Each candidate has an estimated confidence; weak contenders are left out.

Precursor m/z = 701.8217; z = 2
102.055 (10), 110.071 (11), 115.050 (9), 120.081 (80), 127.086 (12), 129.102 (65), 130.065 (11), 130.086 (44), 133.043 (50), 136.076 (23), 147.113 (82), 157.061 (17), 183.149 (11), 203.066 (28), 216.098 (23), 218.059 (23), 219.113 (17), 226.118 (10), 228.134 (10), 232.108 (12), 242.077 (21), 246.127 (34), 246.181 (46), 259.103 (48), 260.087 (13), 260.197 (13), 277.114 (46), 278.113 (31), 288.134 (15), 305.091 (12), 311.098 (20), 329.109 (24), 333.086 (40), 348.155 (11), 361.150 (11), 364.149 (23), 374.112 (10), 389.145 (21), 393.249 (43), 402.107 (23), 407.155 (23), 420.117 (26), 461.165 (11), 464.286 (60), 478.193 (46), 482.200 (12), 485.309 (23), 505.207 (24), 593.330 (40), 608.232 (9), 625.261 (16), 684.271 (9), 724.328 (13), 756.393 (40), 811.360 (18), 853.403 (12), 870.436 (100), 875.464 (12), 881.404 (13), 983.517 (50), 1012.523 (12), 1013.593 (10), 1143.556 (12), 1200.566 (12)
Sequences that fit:
* SN[+0.9840]GC[+57.0215]INYEAFVK: 0.99
PTMs: deamidation on N2 and carbamidomethylation on C4
Mass error: +3.8 ppm
Explained intensity: 68%
Observed mass: 1401.629 Da
Order taken from the database: S1-N2
Ions assigned: 870.436 -> y7, 147.113 -> y1, 120.081 -> immonium F, 129.102 -> y1-H2O, 464.286 -> y4, 133.043 -> immonium C(cam), 983.517 -> y8, 246.181 -> y2, 478.193 -> internal NYEA, 130.086 -> y1-NH3, 393.249 -> y3, 333.086 -> internal N[+0.9840]GC[+57.0215], 593.330 -> y5, 756.393 -> y6, 278.113 -> internal NY, 203.066 -> b2, 420.117 -> b4, 136.076 -> immonium Y, 407.155 -> internal NYE, 364.149 -> internal YEA, 402.107 -> b4-H2O, 218.059 -> internal GC[+57.0215], 389.145 -> internal NYE-H2O, 242.077 -> b3-H2O, 219.113 -> internal AF, 260.087 -> b3, 1143.556 -> y9, 1200.566 -> y10, 853.403 -> y7-NH3, 348.155 -> internal EAF, 102.055 -> immonium E, 228.134 -> internal IN

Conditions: Source organism: Homo sapiens. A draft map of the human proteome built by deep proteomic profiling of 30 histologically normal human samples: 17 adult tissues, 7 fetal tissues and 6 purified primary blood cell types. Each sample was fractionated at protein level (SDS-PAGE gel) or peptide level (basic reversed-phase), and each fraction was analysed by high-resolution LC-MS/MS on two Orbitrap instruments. Sample details: clinical group: histologically normal; time: adult; material: heart; extract: basic reversed-phase peptide fractionation; method: basic reversed-phase fractionation, LTQ Orbitrap Velos; fraction: 05. Fragmented by HCD.